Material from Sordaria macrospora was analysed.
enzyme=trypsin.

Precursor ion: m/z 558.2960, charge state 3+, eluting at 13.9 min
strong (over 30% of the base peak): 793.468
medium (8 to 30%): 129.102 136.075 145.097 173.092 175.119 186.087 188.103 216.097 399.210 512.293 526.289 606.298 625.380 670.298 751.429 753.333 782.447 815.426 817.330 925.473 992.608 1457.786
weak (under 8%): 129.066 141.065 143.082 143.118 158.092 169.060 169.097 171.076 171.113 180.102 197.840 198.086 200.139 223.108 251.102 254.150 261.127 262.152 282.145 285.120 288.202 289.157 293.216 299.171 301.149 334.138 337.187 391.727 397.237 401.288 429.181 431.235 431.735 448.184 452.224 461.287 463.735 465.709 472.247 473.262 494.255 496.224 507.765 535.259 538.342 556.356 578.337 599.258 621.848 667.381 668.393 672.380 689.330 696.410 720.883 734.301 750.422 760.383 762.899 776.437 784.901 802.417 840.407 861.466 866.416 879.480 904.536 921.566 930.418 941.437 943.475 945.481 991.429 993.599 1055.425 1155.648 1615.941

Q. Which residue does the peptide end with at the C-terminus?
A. Arginine [R].

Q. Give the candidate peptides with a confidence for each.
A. NTNTSYAKPALIHSR
Est. probability: 99%

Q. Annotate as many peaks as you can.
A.
136.08: imm(Y)
158.09: y1-NH3
169.10: internal PA
175.12: y1
188.10: a2
198.09: b2-H2O
200.14: internal AK
216.10: b2
223.11: internal SY-CO
251.10: internal SY
262.15: y2
397.24: y7 2+
399.21: y3
461.29: y8 2+
512.29: y4
578.34: y10 2+
621.85: y11 2+
625.38: y5
672.38: y12 2+
696.41: y6
720.88: y13-NH3 2+
734.30: b7-H2O
776.44: y7-NH3
793.47: y7
904.54: y8-NH3
921.57: y8
992.61: y9
1155.65: y10
1457.79: y13
Probably mixed in: TAQM(ox)EHILR (2+, m/z 557.79): b2 173.09, y2 288.20, b3 301.15, y3 401.29, b4 448.18, y4 538.34